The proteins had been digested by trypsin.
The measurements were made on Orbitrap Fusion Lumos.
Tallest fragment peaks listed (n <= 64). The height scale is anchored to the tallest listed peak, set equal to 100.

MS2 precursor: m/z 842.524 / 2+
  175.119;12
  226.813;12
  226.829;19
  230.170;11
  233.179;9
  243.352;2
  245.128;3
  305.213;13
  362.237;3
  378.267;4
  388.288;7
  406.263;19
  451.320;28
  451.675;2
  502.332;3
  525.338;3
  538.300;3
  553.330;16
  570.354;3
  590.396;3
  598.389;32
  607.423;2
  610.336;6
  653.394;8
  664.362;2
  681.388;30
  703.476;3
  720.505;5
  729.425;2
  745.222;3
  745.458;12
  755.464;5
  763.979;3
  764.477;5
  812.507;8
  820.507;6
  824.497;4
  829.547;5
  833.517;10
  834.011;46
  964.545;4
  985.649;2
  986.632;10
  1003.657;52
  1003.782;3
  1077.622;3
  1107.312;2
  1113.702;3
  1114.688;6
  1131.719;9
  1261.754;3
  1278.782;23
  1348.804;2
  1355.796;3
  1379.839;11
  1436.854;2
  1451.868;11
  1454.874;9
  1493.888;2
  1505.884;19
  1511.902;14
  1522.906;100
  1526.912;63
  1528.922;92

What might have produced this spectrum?
(tmtpro)-TFQPSVLK(tmtpro)R (confidence 0.99)

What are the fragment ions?
175.119 y1 | 305.213 tag ion | 378.267 a1 | 406.263 b1 | 502.332 y6 2+ | 525.338 a2 | 553.330 b2 | 590.396 y2-NH3 | 607.423 y2 | 653.394 a3 | 664.362 b3-NH3 | 681.388 b3 | 703.476 y3-NH3 | 720.505 y3 | 755.464 b8 2+ | 829.547 internal-PSVLK(tmtpro) | 833.517 prec-H2O 2+ | 834.011 prec-NH3 2+ | 964.545 b6 | 985.649 y6-H2O | 986.632 y6-NH3 | 1003.657 y6 | 1077.622 b7 | 1113.702 y7-H2O | 1114.688 y7-NH3 | 1131.719 y7 | 1261.754 y8-NH3 | 1278.782 y8

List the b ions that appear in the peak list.
b1, b2, b3, b6, b7 and b8.